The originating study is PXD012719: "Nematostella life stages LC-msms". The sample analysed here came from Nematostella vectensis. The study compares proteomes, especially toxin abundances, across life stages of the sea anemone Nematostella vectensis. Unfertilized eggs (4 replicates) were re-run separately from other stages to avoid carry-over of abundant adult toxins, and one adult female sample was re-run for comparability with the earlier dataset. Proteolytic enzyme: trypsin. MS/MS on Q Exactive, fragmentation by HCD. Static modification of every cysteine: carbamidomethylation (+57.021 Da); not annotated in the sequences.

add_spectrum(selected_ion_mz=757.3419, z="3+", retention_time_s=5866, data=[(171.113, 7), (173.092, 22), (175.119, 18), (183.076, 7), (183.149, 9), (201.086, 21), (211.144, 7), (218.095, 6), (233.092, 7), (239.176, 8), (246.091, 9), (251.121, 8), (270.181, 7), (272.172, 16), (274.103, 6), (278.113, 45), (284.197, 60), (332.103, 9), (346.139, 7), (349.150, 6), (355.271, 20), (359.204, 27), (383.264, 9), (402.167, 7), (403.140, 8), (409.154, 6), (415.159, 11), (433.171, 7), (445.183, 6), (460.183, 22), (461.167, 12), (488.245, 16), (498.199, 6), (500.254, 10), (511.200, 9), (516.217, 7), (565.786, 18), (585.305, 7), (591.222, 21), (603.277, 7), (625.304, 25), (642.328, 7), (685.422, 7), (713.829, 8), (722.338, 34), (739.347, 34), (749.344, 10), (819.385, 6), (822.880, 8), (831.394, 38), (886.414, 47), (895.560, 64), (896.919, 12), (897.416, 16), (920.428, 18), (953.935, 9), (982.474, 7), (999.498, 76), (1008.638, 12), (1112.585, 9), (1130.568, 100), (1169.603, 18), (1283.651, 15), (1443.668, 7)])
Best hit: EAYNMFACNGILFNHESPR
ID confidence: 0.99
Mods: only the fixed ones
Elemental formula: C99H144N28O30S2
Explained intensity: 68%
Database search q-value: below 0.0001
From protein: GDP-mannose 4,6-dehydratase (NEMVEDRAFT_v1g248392, A7T0R9)
Neutral mass: 2269.004 Da
Fragment assignments: 175.119 -> y1, 272.172 -> y2, 359.204 -> y3, 488.245 -> y4, 625.304 -> y5, 739.347 -> y6, 886.414 -> y7, 999.498 -> y8, 500.254 -> y8^2, 1112.585 -> y9, 1169.603 -> y10, 585.305 -> y10^2, 1283.651 -> y11, 642.328 -> y11^2, 1443.668 -> y12, 722.338 -> y12^2, 831.394 -> y14^2, 896.919 -> y15^2, 953.935 -> y16^2, 201.086 -> b2, 982.474 -> y8-17, 713.829 -> y12-17^2, 749.344 -> y13-17^2, 822.880 -> y14-17^2, 183.076 -> b2-18, 346.139 -> b3-18, 460.183 -> b4-18, 461.167 -> b4-17, 591.222 -> b5-18, 173.092 -> a2, 171.113 -> internal GI, 218.095 -> internal NM-28, 246.091 -> internal NM, 278.113 -> internal YN, 284.197 -> internal GIL, 332.103 -> internal CNG, 349.150 -> internal AYN, 403.140 -> internal ACNG, 409.154 -> internal YNM, 445.183 -> internal CNGI, 897.416 -> y15^2+i